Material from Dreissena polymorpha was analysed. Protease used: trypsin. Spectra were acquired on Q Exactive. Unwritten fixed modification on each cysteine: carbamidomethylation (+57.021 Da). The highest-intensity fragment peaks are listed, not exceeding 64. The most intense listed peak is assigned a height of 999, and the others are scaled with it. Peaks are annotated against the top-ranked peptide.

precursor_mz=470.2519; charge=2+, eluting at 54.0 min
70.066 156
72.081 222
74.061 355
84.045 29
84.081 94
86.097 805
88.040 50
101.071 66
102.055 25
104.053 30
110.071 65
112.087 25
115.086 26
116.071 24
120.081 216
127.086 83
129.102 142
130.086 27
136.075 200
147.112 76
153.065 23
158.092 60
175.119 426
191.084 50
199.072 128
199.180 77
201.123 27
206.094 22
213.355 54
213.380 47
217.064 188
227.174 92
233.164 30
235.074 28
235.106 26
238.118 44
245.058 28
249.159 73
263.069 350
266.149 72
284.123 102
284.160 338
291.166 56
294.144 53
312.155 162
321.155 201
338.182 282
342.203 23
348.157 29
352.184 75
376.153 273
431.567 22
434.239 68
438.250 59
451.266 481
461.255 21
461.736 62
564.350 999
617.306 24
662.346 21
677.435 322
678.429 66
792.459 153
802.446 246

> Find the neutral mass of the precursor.
Mass (neutral) 938.489 Da, computed as (m/z − 1.00728) × 2.

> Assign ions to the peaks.
175.119 y1+; 338.182 y2+; 451.266 y3+; 564.350 y4+; 677.435 y5+; 792.459 y6+; 263.069 b2+; 376.153 b3+; 158.092 y1-NH3+; 321.155 y2-NH3+; 434.239 y3-NH3+; 199.072 b2-CH4SO+; 245.058 b2-H2O+; 312.155 b3-CH4SO+; 235.074 a2+; 348.157 a3+; 438.250 precursor-CH4SO++; 461.736 precursor-NH3++; 199.180 int(IL-CO); 227.174 int(IL); 342.203 int(DIL); 86.097 imm L/I; 88.040 imm D; 104.053 imm M; 112.087 imm R-NH3; 136.075 imm Y

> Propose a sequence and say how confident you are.
M(+15.99)DILLYR (99%)

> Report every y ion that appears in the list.
y1, y2, y3, y4, y5 and y6.

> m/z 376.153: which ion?
For m/z 376.153, the assignment is b3+: the first 3 residues (MDI), charge 1+.